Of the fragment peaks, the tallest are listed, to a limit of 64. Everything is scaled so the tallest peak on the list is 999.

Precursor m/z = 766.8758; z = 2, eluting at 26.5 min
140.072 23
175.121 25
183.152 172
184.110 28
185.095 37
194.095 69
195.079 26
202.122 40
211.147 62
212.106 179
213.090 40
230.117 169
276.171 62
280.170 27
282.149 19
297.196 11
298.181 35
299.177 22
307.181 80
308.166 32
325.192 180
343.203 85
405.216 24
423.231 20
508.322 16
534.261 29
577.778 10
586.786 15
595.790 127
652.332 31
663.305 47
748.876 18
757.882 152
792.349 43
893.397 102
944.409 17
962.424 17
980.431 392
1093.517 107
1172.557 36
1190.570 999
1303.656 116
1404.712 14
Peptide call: QTLPISTEEEETR, very strong, 99%
Modifications: none | Calculated mass: 1531.7366 Da | Error: +0.3 ppm | Intensity explained: 89% | Bond coverage: 12 of 12 | Order taken from the database: none
Peak identities: 175.121 y1+; 276.171 y2+; 405.216 y3+; 534.261 y4+; 663.305 y5+; 792.349 y6+; 893.397 y7+; 980.431 y8+; 1093.517 y9+; 1190.570 y10+; 595.790 y10++; 1303.656 y11+; 652.332 y11++; 1404.712 y12+; 230.117 b2+; 343.203 b3+; 962.424 y8-H2O+; 1172.557 y10-H2O+; 586.786 y10-H2O++; 212.106 b2-H2O+; 213.090 b2-NH3+; 325.192 b3-H2O+; 423.231 b4-NH3+; 202.122 a2+; 757.882 p-H2O++; 183.152 int. LP-CO; 211.147 int. LP; 280.170 int. PIS-H2O; 298.181 int. PIS

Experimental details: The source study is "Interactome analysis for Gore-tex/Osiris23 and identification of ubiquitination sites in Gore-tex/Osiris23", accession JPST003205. The sample was taken from Drosophila melanogaster. Conditions of this sample: strain: Schneider 2 (S2) cells; material: cultured cells; medium: Sf-900II serum-free medium. Proteins were cut into peptides with trypsin.